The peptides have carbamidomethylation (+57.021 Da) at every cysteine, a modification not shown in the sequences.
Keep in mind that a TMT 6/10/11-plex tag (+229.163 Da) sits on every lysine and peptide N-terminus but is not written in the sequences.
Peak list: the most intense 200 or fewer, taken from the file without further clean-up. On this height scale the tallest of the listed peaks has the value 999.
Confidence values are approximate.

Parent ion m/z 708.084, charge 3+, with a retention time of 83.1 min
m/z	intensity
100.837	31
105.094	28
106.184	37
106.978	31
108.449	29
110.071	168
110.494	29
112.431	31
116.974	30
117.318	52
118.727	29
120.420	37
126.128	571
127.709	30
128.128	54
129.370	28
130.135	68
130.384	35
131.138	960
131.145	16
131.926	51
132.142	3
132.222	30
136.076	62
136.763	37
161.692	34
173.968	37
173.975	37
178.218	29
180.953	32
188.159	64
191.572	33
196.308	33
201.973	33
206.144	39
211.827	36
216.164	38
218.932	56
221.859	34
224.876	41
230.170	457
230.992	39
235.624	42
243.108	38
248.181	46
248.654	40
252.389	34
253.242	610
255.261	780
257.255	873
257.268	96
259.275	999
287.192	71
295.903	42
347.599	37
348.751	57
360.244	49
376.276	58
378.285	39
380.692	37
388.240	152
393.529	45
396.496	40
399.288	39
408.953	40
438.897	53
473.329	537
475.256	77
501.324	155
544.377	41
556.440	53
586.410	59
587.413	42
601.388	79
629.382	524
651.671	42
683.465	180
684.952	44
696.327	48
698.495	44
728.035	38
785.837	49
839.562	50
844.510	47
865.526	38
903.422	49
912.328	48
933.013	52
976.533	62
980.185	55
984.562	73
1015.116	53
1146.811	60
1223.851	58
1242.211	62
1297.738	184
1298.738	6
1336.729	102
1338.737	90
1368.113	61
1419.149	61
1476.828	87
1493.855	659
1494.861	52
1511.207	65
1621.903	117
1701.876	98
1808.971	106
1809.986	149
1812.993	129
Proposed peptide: GTIQPVSENQRPLPK
Match confidence: 99%
PTMs: only the fixed ones | Formula: C88[13C]8H162N24[15N]2O27 | Theoretical neutral mass: 2121.2312 Da | Intensity explained: 41% | Backbone bonds with an ion: 10 of 14 | Source protein: Mitochondria-eating protein (MGAL_10B012113, A0A8B6CKV4) | Protein positions: 295-309 | Species: Mytilus galloprovincialis | Observed mass: 2121.230 Da
What each peak is: 126.13 tag reporter | 128.13 tag reporter | 130.14 tag reporter | 131.14 tag reporter | 131.15 tag reporter | 132.14 tag reporter isotope | 230.17 cleaved tag | 287.19 b1 | 360.24 a2 | 376.28 y1 | 388.24 b2 | 473.33 y2 | 501.32 b3 | 586.41 y3 | 587.41 y3 isotope | 601.39 a4 | 629.38 b4 | 683.47 y4 | 839.56 y5 | 1297.74 y9 | 1298.74 y9 isotope | 1476.83 y11-NH3 | 1493.86 y11 | 1494.86 y11 isotope | 1621.90 y12

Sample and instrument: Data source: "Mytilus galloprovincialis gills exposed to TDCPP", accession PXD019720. The sample under study is from Mytilus galloprovincialis. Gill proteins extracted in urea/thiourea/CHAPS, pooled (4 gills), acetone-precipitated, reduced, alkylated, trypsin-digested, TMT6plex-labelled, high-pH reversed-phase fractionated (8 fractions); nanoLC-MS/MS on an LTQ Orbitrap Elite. Conditions of this sample: run type: fraction series; material: gills; mixed conditions: control, solvent control (acetone) and TDCPP 10 µg/L at 7 and 28 days; extract: high pH reversed-phase peptide fraction; fraction: fraction 6. Digestion enzyme: trypsin. Tandem mass spectra were obtained on LTQ Orbitrap Elite.